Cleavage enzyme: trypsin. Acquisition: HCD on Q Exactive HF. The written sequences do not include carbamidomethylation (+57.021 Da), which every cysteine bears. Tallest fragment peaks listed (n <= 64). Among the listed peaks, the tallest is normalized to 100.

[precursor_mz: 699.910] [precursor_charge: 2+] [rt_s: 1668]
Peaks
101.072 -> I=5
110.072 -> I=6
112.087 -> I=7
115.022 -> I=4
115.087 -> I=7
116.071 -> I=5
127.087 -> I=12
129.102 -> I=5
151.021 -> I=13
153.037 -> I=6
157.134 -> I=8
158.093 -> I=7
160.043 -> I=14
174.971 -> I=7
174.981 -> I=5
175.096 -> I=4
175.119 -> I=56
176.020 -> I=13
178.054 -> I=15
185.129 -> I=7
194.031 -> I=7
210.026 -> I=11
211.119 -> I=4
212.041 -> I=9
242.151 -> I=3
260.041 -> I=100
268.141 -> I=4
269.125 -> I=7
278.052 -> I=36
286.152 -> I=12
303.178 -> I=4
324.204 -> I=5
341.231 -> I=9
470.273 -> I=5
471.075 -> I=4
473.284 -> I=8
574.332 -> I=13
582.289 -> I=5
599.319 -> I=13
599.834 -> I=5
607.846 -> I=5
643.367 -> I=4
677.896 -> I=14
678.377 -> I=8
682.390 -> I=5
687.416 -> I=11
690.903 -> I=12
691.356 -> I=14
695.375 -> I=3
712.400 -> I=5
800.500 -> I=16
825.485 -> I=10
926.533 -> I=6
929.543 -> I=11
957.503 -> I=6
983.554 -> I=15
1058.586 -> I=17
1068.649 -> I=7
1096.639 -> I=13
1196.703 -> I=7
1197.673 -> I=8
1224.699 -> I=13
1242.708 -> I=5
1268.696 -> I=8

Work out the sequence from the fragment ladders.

The precursor m/z of 699.910 at charge 2+ translates to a neutral mass of 1397.805 Da.

In the y series, reading runs from the C-terminus and begins at water plus a proton (19.018):
y1 175.119: +156.101 = R
y2 303.178: +128.059 = Q
y4 473.284: +170.106 = possibly A + V, or G + L/I (order not shown)
y5 574.332: +101.048 = T
y6 687.416: +113.084 = L/I
y7 800.500: +113.084 = L/I
y8 929.543: +129.043 = E
y9 1058.586: +129.043 = E
From the final y ion to the whole peptide (MH+): 340.23 = a gap that this step does not resolve

We read the b series from the N-terminus, starting from a proton (1.007):
b2 185.129: +184.122 = possibly A + L/I (order not shown)
b3 341.231: +156.102 = R
b4 470.273: +129.042 = E
b5 599.319: +129.046 = E
b6 712.400: +113.081 = L/I
b7 825.485: +113.085 = L/I
b8 926.533: +101.048 = T
b9 983.554: +57.021 = G
b10 1096.639: +113.085 = L/I
b11 1224.699: +128.060 = Q
(MH+ - H2O) less the final b ion: 156.10 = R

Reading, N- to C-terminus: (184.122 Da)REELLTGLQR (unresolved stretches are given as masses). Any L could be I.

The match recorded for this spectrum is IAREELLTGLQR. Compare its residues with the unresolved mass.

The gap of 184.122 is IA, calculated 184.121.
The peptide's calculated mass is 1397.799 Da.

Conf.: 99%
Fragment annotation: 101.072 (imm Q), 112.087 (imm R-NH3), 157.134 (a2), 158.093 (y1-NH3), 175.119 (y1), 185.129 (b2), 242.151 (LQ internal), 286.152 (y2-NH3), 303.178 (y2), 324.204 (b3-NH3), 341.231 (b3), 470.273 (b4), 473.284 (y4), 574.332 (y5), 582.289 (b5-NH3), 599.319 (b5), 607.846 (y10 2+), 643.367 (y11 2+), 687.416 (y6), 690.903 (p-H2O 2+), 695.375 (b6-NH3), 712.400 (b6), 800.500 (y7), 825.485 (b7), 926.533 (b8), 929.543 (y8), 983.554 (b9), 1058.586 (y9), 1068.649 (a10), 1096.639 (b10), 1196.703 (a11), 1224.699 (b11), 1268.696 (y11-NH3)